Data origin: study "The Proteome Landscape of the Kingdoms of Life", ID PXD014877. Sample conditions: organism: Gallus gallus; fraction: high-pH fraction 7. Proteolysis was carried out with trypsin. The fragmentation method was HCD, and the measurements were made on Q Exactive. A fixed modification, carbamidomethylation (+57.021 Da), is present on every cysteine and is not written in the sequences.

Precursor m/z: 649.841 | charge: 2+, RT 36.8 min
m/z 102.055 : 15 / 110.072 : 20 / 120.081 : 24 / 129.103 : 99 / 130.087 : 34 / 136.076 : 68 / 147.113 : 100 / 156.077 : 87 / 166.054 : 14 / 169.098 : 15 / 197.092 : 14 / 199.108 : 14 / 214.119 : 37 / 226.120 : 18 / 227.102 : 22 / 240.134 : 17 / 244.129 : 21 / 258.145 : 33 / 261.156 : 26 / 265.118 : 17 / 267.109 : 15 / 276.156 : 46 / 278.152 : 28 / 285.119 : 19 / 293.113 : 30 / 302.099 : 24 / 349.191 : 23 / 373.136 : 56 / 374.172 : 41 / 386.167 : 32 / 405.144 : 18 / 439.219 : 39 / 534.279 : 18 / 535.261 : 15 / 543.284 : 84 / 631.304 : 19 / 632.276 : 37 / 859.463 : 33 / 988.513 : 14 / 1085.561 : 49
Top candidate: VNPETQQQLNK
ID confidence: 99%
Modified residues: none | Matched intensity: 41% | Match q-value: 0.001 | Source protein: Cyclin dependent kinase 13 (CDK13, A0A8V0Z3K4) | Residues: 1099-1109 | Taxon: Gallus gallus | Precursor neutral mass: 1297.667 Da | Residues the ladder does not order: V1-N2, T5-L9
Matched peaks: 102.06 imm. E | 129.10 y1-H2O | 130.09 y1-NH3 | 147.11 y1 | 197.09 b2-NH3 | 214.12 b2 | 244.13 y2-NH3 | 261.16 y2 | 534.28 y9-H2O²⁺ | 543.28 y9²⁺ | 859.46 y7 | 988.51 y8 | 1085.56 y9